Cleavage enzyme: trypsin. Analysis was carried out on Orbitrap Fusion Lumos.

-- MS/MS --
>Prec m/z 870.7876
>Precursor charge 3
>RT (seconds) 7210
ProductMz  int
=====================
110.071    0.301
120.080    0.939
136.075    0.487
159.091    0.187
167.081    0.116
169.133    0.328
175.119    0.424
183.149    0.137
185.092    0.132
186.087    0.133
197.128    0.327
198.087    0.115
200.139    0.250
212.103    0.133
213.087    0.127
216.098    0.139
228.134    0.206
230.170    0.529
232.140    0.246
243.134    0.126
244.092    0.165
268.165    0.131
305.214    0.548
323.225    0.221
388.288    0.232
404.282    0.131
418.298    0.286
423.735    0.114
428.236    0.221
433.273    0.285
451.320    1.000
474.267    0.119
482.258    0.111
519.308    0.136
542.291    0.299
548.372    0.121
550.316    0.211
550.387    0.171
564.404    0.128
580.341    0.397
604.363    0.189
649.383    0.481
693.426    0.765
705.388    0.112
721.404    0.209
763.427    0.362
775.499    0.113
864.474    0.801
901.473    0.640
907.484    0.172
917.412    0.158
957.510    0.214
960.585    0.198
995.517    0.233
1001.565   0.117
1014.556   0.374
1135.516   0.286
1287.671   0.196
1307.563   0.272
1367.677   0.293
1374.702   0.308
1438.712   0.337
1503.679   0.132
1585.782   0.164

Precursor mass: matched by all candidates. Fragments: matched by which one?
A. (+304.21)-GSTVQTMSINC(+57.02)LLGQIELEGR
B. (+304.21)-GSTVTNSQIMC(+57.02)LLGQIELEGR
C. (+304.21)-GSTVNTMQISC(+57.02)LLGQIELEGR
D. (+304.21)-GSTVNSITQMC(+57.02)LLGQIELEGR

(+304.21)-GSTVNTMQISC(+57.02)LLGQIELEGR, listed as C. Matched b and y ions stand at 8 for A, 9 for B, 12 for C and 9 for D.

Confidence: almost certain, 99%
Annotated peaks:
y1	175.119
y2	232.140
tag ion	305.214
y4	474.267
b3	550.316
b4	649.383
b5	763.427
b6	864.474
y8	901.473
b7	995.517
y9	1014.556
y11	1287.671
y12	1374.702